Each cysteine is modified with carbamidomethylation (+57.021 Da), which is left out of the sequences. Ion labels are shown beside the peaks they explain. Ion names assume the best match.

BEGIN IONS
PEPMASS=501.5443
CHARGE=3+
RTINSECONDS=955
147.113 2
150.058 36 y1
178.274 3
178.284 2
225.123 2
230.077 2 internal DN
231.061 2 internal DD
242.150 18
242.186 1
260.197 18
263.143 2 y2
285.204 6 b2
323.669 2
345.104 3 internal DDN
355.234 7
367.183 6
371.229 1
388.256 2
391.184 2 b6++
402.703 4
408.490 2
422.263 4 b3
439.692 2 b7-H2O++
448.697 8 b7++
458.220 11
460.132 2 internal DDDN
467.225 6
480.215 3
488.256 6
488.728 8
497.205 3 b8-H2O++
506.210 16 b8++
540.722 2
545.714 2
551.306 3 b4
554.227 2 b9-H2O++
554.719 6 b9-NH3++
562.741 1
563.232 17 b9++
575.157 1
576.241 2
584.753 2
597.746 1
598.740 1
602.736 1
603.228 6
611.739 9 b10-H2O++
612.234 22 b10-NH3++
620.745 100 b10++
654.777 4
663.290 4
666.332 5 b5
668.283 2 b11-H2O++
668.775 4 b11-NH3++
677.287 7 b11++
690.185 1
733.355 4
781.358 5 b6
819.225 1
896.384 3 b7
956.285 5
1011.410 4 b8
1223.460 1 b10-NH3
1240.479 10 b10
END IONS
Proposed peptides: {"RKHEDDDDNDIM": 0.99}
Molecular formula: C58H91N19O26S
Calculated mass: 1501.6103 Da
Explained intensity: 67%
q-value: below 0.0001
Protein: Transcription initiation factor TFIID subunit 9B (TAF9B, Q9HBM6)
Protein's organism: Homo sapiens
Order not shown by the fragments: R1-K2

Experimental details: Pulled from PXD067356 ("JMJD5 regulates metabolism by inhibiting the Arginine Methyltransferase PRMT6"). The study's record names Homo sapiens and Mus musculus. The sample: genotype: JMJD5 catalytically dead mutant. The sample was digested using trypsin. Instrument = Orbitrap Fusion Lumos; fragmentation = HCD.